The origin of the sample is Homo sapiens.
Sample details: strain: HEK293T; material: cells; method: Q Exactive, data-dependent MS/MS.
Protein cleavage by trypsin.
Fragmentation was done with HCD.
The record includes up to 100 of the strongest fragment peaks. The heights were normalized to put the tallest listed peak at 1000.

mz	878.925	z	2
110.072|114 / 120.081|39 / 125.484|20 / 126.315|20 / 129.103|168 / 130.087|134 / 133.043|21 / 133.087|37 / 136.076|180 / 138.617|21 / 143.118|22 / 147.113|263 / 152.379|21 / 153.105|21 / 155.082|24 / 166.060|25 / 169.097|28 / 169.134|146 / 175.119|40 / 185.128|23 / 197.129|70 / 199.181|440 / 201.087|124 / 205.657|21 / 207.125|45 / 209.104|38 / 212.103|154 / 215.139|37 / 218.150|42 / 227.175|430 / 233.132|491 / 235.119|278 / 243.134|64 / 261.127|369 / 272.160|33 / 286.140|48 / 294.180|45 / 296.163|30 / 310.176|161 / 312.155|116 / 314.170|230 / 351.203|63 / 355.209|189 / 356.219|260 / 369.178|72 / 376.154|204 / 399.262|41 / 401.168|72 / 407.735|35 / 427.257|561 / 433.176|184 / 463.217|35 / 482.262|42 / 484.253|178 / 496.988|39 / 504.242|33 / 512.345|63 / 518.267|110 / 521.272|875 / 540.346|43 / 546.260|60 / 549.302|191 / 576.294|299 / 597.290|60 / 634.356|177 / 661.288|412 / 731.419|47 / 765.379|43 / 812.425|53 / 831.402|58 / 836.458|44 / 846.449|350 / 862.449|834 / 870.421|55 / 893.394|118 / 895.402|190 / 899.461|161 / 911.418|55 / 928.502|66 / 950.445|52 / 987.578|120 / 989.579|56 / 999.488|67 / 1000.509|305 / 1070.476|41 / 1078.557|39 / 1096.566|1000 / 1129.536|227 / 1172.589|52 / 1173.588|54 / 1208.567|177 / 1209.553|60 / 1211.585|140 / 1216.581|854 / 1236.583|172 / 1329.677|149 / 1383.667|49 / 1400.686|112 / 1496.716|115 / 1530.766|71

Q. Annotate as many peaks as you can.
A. 147.113 [y1] | 310.176 [y2] | 521.272 [y4] | 634.356 [y5] | 862.449 [y7] | 1096.566 [y9] | 1211.585 [y10] | 1496.716 [y13] | 261.127 [b2] | 376.154 [b3] | 433.176 [b4] | 546.260 [b5] | 661.288 [b6] | 895.402 [b8] | 1236.583 [b11] | 129.103 [y1-H2O] | 130.087 [y1-NH3] | 504.242 [y4-NH3] | 597.290 [y10-H2O^2] | 197.129 [b2-CH4SO] | 312.155 [b3-CH4SO] | 369.178 [b4-CH4SO] | 482.262 [b5-CH4SO] | 831.402 [b8-CH4SO] | 1383.667 [b13-CH4SO] | 233.132 [a2] | 518.267 [a5] | 870.421 [parent-NH3^2] | 207.125 [internal PH-CO] | 212.103 [internal PN] | 235.119 [internal PH] | 286.140 [internal LDG] | 401.168 [internal DGLD] | 576.294 [internal PHPML] | 110.072 [imm(H)] | 136.076 [imm(Y)]

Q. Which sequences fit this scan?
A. M[Oxidation]LDGLDPHPMLPNYK
Confidence: 99%
Also possible: n/a

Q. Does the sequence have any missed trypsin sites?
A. Missed sites: 0.